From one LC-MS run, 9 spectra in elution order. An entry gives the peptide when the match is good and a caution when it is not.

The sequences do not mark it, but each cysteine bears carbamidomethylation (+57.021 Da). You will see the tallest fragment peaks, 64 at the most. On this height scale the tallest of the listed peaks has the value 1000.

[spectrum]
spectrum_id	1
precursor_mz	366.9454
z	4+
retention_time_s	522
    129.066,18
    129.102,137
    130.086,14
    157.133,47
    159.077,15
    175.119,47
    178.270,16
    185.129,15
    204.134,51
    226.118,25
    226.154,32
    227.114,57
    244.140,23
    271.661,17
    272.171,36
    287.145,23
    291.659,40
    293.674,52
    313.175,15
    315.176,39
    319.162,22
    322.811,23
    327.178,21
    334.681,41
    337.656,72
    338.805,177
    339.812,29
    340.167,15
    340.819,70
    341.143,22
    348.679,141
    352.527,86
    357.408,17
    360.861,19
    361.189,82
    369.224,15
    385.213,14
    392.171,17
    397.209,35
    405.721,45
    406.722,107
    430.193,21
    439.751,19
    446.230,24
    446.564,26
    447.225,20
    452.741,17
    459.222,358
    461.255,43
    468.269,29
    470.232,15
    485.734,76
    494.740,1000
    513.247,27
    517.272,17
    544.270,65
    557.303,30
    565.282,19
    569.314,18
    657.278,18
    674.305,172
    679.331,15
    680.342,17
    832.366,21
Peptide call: [+43.0058]-RRPENPKPQDGK [0.35]
Fragment ions:
| m/z | ion |
|---|---|
| 348.679 | b_5²⁺ |
| 129.102 | y_1-H2O |
| 544.270 | y_5 |
| 204.134 | y_2 |
| 461.255 | b_7²⁺ |
| 291.659 | b_4²⁺ |
| 397.209 | b_6²⁺ |
| 319.162 | y_3 |
| 430.193 | y_4-NH3 |
| 447.225 | y_4 |
| 565.282 | b_4-NH3 |
| 452.741 | b_7-NH3²⁺ |
| 340.167 | b_5-NH3²⁺ |
| 679.331 | b_5-NH3 |
| 385.213 | y_7²⁺ |
| 130.086 | y_1-NH3 |

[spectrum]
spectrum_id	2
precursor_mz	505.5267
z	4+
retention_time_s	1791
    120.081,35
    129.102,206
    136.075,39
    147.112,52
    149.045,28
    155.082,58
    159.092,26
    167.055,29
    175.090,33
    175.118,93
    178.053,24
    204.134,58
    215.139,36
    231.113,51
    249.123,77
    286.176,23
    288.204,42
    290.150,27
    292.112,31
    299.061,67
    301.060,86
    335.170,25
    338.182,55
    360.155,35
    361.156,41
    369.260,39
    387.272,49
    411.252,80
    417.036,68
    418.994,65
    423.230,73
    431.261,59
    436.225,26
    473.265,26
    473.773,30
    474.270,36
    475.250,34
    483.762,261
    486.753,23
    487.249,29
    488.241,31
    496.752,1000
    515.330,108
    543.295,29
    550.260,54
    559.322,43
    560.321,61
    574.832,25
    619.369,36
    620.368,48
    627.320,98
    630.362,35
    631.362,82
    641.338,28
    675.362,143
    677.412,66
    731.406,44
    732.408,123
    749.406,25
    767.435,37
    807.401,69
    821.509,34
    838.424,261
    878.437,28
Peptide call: no peptide assigned

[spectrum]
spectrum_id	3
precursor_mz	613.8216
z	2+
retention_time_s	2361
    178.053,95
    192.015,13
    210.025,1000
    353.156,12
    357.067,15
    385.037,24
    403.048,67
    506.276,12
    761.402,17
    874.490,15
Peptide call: [+43.0058]-TAHIVLEDGTK [0.35]
Fragment ions:
| m/z | ion |
|---|---|
| 761.402 | y_7 |
| 874.490 | y_8 |
| 353.156 | b_3 |
| 506.276 | y_9²⁺ |

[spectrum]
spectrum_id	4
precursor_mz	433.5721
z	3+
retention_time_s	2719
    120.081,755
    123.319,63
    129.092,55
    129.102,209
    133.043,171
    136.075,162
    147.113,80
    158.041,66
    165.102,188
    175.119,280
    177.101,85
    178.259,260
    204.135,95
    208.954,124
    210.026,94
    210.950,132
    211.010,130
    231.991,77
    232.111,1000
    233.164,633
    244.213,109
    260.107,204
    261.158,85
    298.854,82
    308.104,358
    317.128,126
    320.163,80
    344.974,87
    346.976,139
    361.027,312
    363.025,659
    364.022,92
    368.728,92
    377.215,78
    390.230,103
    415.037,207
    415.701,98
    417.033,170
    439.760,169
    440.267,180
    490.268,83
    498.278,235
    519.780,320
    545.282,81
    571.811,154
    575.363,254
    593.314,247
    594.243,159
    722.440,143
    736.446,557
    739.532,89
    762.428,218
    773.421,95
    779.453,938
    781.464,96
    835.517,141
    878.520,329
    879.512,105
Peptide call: LFCVGFTK[+43.0058]KR [0.55]; else LFCVGFTKK[+43.0058]R [0.30]
The doubt is over which residue is modified.
Fragment ions (first sequence):
| m/z | ion |
|---|---|
| 779.453 | y_6 |
| 120.081 | imm F |
| 233.164 | a_2 |
| 878.520 | y_7 |
| 519.780 | y_8²⁺ |
| 175.119 | y_1 |
| 575.363 | y_4 |
| 593.314 | y_9²⁺ |
| 762.428 | y_6-NH3 |
| 133.043 | imm C(cam) |
| 439.760 | y_7²⁺ |
| 317.128 | internal CVG |
| 390.230 | y_6²⁺ |
| 261.158 | b_2 |

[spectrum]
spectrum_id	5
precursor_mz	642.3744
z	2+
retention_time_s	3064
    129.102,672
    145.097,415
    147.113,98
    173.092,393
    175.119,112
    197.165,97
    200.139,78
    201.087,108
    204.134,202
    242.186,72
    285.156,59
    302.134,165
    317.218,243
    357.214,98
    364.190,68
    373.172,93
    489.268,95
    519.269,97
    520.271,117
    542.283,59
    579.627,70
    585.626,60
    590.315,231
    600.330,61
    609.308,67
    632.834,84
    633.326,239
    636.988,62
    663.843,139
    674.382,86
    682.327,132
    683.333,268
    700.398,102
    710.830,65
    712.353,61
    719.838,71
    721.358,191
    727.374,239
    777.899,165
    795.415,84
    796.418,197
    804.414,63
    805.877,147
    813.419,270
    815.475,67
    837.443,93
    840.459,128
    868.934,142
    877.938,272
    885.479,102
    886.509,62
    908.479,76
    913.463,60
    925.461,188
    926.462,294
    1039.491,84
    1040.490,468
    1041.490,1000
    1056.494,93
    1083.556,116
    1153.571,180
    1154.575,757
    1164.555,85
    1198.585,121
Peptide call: AAIAAAAAAAAAK[+43.0058]AK [0.40]
Fragment ions:
| m/z | ion |
|---|---|
| 129.102 | y_1-H2O |
| 147.113 | y_1 |
| 200.139 | y_2-H2O |
| 815.475 | y_9 |
| 886.509 | y_10 |

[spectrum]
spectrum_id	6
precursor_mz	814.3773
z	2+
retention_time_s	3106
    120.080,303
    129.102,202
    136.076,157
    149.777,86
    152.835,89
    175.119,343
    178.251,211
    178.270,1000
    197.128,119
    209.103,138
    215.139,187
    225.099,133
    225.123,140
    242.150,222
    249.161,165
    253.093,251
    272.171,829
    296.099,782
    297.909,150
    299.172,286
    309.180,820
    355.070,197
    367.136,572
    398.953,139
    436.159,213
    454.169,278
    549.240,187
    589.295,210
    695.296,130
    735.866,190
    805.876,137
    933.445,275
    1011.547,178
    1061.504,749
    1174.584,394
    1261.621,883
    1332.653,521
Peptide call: [+43.0058]-DHASIQMNVAEVDR [0.90]
Fragment ions:
| m/z | ion |
|---|---|
| 1261.621 | y_11 |
| 296.099 | b_2 |
| 1061.504 | y_9 |
| 367.136 | b_3 |
| 1332.653 | y_12 |
| 1174.584 | y_10 |
| 175.119 | y_1 |
| 454.169 | b_4 |
| 933.445 | y_8 |
| 242.150 | internal IQ |
| 436.159 | b_4-H2O |
| 589.295 | y_5 |
| 549.240 | b_5-H2O |
| 209.103 | internal HA |

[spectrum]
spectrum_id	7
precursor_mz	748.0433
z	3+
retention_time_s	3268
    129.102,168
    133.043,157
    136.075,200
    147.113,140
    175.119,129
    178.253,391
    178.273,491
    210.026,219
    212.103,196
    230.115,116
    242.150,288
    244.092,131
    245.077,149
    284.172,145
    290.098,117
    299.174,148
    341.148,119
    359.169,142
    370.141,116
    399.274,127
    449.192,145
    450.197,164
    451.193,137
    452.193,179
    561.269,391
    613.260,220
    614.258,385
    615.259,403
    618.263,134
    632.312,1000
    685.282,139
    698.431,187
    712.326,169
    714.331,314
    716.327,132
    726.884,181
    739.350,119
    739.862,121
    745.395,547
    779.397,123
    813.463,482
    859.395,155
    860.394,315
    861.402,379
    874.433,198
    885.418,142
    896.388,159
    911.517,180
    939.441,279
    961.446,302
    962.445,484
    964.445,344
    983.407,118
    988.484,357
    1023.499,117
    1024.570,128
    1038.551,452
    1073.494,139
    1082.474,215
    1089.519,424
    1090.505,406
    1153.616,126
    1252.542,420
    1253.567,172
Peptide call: KK[+43.0058]VWLDPNETNEIANANSR [0.75]; else K[+43.0058]KVWLDPNETNEIANANSR [0.10]
The doubt is over which residue is modified.
Taxon: Mus musculus
Fragment ions (first sequence):
| m/z | ion |
|---|---|
| 632.312 | y_6 |
| 745.395 | y_7 |
| 813.463 | b_6 |
| 1089.519 | y_10 |
| 561.269 | y_5 |
| 988.484 | y_9 |
| 874.433 | y_8 |
| 698.431 | b_5 |
| 299.174 | internal IAN |
| 284.172 | b_4-H2O²⁺ |
| 359.169 | y_3-NH3 |
| 685.282 | internal PNETNE |
| 175.119 | y_1 |
| 1024.570 | b_8 |
| 399.274 | b_3 |
| 1153.616 | b_9 |
| 341.148 | internal PNE |

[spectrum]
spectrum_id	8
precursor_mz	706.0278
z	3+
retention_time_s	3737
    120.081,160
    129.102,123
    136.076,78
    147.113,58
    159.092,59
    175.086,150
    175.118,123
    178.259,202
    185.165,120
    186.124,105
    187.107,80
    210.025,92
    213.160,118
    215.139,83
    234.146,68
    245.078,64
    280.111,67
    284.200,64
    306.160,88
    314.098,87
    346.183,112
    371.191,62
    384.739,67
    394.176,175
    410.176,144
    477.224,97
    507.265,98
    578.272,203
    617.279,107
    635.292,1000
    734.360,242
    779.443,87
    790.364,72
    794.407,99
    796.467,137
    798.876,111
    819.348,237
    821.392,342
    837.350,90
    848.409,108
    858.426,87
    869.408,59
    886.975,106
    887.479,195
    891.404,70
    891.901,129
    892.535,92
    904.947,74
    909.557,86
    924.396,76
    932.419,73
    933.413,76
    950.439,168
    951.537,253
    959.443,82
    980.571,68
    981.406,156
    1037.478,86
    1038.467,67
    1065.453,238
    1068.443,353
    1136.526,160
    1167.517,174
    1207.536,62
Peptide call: IVANGK[+43.0058]GILAADESVGTMGNR [0.85]
Taxon: Mus musculus
Fragment ions:
| m/z | ion |
|---|---|
| 635.292 | y_6 |
| 821.392 | y_8 |
| 734.360 | y_7 |
| 1065.453 | y_10 |
| 578.272 | y_5 |
| 950.439 | y_9 |
| 796.467 | b_8 |
| 175.118 | y_1 |
| 185.165 | a_2 |
| 213.160 | b_2 |
| 346.183 | y_3 |
| 617.279 | y_6-H2O |
| 477.224 | y_4 |
| 892.535 | b_9-NH3 |
| 779.443 | b_8-NH3 |
| 909.557 | b_9 |
| 187.107 | internal SV |
| 933.413 | y_9-NH3 |
| 932.419 | y_9-H2O |
| 284.200 | b_3 |
| 245.078 | internal DE |
| 371.191 | internal LAAD |
| 1207.536 | y_12 |

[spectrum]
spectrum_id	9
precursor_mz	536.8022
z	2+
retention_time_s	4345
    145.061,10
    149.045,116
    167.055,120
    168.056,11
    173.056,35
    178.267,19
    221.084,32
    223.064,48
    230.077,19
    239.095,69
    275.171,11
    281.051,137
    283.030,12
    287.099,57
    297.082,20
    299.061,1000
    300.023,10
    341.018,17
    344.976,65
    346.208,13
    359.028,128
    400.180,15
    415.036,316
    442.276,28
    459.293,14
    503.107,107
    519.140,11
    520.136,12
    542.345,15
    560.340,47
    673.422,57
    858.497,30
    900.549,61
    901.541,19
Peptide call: [+43.0058]-EGGLLTLAGAK [0.40]
Fragment ions:
| m/z | ion |
|---|---|
| 900.549 | y_10 |
| 287.099 | b_3 |
| 673.422 | y_7 |
| 560.340 | y_6 |
| 173.056 | b_1 |
| 230.077 | b_2 |
| 400.180 | b_4 |
| 459.293 | y_5 |
| 346.208 | y_4 |
| 275.171 | y_3 |
| 145.061 | a_1 |

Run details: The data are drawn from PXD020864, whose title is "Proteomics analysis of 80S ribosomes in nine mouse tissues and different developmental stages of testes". organism=Mus musculus. The study profiles the protein composition of 80S monosomes purified from nine adult mouse tissues to look for tissue-specific ribosome heterogeneity. It also profiles testes at 1, 2, 3 and 4 weeks after birth to follow ribosome composition during testis development. 80S monosomes isolated; proteins extracted in urea buffer, trypsin digested, desalted on tC18 Sep-Pak; nanoLC (Easy-nLC 1200, PepMap C18 trap and 25 cm analytical column) coupled to Orbitrap Fusion Lumos. Recorded for this sample: material: liver; time: adult; extract: 80S ribosome (monosome) proteins. The proteins were cleaved with trypsin. The fragmentation method was HCD, and the measurements were made on Orbitrap Fusion Lumos.